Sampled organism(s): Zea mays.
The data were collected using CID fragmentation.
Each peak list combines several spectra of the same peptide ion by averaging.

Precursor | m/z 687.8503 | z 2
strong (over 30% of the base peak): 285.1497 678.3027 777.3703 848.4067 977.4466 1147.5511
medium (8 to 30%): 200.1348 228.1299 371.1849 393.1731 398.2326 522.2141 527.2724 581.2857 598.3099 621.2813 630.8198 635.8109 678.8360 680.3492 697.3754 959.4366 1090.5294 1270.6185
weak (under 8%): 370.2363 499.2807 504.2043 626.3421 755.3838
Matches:
* NLGLEAVGVEMDK	99%
Molecular formula: C58H99N15O21S | Explained intensity: 95% | Bond coverage: 10 of 12 | Residues whose order the peaks leave open: M11-K13
What each peak is: 200.1348 (a2), 228.1299 (b2), 285.1497 (b3), 370.2363 (a4), 371.1849 (int(GLEA)), 393.1731 (y3), 398.2326 (b4), 499.2807 (a5), 504.2043 (y4-H2O), 522.2141 (y4), 527.2724 (b5), 581.2857 (b6-NH3), 598.3099 (b6), 621.2813 (y5), 630.8198 (y12(2+)), 678.3027 (y6), 678.8360 (parent-H2O(2+)), 680.3492 (b7-NH3), 697.3754 (b7), 777.3703 (y7), 848.4067 (y8), 959.4366 (y9-H2O), 977.4466 (y9), 1090.5294 (y10), 1147.5511 (y11)